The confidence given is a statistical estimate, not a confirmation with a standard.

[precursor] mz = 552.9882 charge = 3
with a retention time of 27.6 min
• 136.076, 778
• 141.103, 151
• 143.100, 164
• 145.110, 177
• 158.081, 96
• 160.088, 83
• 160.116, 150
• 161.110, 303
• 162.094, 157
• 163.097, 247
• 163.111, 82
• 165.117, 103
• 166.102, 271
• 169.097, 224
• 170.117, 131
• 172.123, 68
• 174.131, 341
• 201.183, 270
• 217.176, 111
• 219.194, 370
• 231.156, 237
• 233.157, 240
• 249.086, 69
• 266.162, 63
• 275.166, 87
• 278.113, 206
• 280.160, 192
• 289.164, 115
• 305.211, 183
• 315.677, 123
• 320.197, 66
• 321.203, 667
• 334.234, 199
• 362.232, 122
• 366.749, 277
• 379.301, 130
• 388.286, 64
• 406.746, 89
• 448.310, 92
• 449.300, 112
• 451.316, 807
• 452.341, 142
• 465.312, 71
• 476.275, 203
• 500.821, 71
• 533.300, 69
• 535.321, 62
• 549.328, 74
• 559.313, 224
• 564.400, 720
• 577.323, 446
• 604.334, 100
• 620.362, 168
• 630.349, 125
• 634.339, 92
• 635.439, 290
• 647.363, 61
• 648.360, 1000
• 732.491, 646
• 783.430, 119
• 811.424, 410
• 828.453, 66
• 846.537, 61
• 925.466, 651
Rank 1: [iTRAQ8plex]-GNTAYNPALK[iTRAQ8plex], probability 99%
PTMs: an iTRAQ 8-plex tag on the N-terminus and an iTRAQ 8-plex tag on K10
Monoisotopic mass: 1655.9456 Da
Intensity explained: 55%
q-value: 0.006
Neutral mass: 1655.943 Da
Peptide ends: one end was not made by the enzyme
Order taken from the database: none
Fragment annotation: 451.316 = y1 | 564.400 = y2 | 635.439 = y3 | 732.491 = y4 | 366.749 = y4++ | 846.537 = y5 | 362.232 = b1 | 476.275 = b2 | 577.323 = b3 | 648.360 = b4 | 811.424 = b5 | 925.466 = b6 | 559.313 = b3-H2O | 630.349 = b4-H2O | 549.328 = a3 | 620.362 = a4 | 783.430 = a5 | 141.103 = PA-CO internal | 169.097 = PA internal | 278.113 = YN internal | 136.076 = imm Y | 305.211 = cleaved tag

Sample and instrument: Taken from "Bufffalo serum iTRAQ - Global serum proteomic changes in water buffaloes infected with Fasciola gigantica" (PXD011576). The sample was taken from Bos taurus. The study examines how infection with the liver fluke Fasciola gigantica changes the serum proteome of water buffaloes, in search of diagnostic biomarkers. Infected and mock-infected buffaloes were sampled at 3, 42 and 70 days post-infection, and pooled serum samples were compared by iTRAQ 8-plex labelling. Selected proteins were then validated by PRM. Sample conditions: material: serum; extract: abundant protein depletion (ProteoMiner), tryptic peptides. Proteolysis was carried out with trypsin. Recorded with HCD fragmentation (instrument: LTQ Orbitrap).